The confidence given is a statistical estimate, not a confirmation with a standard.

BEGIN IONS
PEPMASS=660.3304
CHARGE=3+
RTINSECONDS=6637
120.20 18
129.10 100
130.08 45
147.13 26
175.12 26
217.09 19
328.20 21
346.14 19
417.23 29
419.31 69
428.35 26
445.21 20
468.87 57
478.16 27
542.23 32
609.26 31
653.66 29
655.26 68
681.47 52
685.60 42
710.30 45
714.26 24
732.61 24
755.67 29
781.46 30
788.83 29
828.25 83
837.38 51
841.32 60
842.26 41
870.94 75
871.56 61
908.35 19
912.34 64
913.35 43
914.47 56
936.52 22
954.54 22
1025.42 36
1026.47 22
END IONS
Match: HFAADIISVLAMTMSSER
Certainty: 0.99
Other possibilities: none close
Molecular formula: C85H139N23O27S2 | Calculated mass: 1977.9652 Da | Precursor mass error: +2.1 ppm | Intensity explained: 47% | Bond coverage: 10 of 17 | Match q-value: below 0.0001 | Neutral mass: 1977.969 Da
What each peak is:
| m/z | ion |
|---|---|
| 175.12 | y(1) |
| 478.16 | y(4) |
| 609.26 | y(5) |
| 710.30 | y(6) |
| 841.32 | y(7) |
| 912.34 | y(8) |
| 1025.42 | y(9) |
| 542.23 | b(5) |
| 655.26 | b(6) |
| 428.35 | b(8)^2 |
| 954.54 | b(9) |
| 685.60 | b(13)^2 |
| 837.38 | b(8)-H2O |
| 936.52 | b(9)-H2O |
| 468.87 | b(9)-H2O^2 |
| 328.20 | b(6)^2 or a(3) |
| 120.20 | immonium F |
| 842.26 | y(7)+i |
| 913.35 | y(8)+i |
| 1026.47 | y(9)+i |

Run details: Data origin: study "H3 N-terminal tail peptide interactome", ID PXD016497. Sample source (organism): Xenopus laevis. Experimental condition: material: egg extract; extract: biotinylated H3.3 N-terminal tail peptide pull-down, streptavidin beads. Proteins were cut into peptides with trypsin. Peptides were fragmented with HCD and the spectra were recorded on Orbitrap Fusion. Fragment m/z values are accurate only to about 0.5.